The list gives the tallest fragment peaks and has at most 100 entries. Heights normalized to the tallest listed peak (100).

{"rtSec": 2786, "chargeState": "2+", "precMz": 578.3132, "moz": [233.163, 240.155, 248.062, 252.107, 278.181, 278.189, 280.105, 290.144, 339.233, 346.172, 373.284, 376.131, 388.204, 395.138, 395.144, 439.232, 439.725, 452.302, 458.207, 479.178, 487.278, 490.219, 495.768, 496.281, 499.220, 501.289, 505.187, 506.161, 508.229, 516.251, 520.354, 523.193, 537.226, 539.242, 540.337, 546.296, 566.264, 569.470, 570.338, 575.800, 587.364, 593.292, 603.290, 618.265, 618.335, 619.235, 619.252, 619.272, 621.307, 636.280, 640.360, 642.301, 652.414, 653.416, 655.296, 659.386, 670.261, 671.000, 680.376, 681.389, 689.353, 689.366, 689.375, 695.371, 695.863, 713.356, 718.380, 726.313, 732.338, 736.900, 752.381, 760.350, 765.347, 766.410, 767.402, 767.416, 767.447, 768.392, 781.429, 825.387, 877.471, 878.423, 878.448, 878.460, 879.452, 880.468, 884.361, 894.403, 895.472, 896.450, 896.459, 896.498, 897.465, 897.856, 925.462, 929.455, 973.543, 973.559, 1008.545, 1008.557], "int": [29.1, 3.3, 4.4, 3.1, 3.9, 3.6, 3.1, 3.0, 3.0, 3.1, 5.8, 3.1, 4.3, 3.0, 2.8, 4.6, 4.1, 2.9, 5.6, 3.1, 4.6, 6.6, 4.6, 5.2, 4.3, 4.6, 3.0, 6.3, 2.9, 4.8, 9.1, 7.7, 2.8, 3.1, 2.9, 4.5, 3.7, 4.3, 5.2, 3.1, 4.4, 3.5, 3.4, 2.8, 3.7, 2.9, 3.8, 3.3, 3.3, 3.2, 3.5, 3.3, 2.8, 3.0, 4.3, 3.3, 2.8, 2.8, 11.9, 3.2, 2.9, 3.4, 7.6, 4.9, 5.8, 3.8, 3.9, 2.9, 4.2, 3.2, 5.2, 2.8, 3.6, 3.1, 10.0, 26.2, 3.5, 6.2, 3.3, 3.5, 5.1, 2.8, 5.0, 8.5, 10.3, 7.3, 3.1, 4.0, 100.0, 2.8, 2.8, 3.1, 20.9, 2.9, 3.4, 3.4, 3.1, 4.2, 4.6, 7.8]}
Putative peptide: FIQSC[+57.0215]FLIK - 99%
Mass error: -3.4 ppm
Intensity explained: 41%
Species: Candidatus Lokiarchaeum
Neutral mass: 1154.612 Da
Marked peaks: a2 233.163, y3 373.284, internal QSC[+57.0215] 376.131, internal SC[+57.0215]F 395.138, y7-H2O++ 439.232, y7-NH3++ 439.725, y8-H2O++ 495.768, y4 520.354, b5-H2O 618.265, b5-NH3 619.252, b5 636.280, y5 680.376, b6-H2O 765.347, y6 767.416, y7-H2O 877.471, b7-H2O 878.423, y7-NH3 878.448, y7 895.472, b7 896.450, y8 1008.557

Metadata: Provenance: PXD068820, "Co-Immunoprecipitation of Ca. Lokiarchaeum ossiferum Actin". In terms of species, the sample is from Candidatus Lokiarchaeum ossiferum. Experimental condition: material: formaldehyde-crosslinked cell lysate; treatment: IgG beads (control); extract: immunoprecipitation, on-bead digest. The protein sample was treated with trypsin for digestion. Instrument used: timsTOF HT.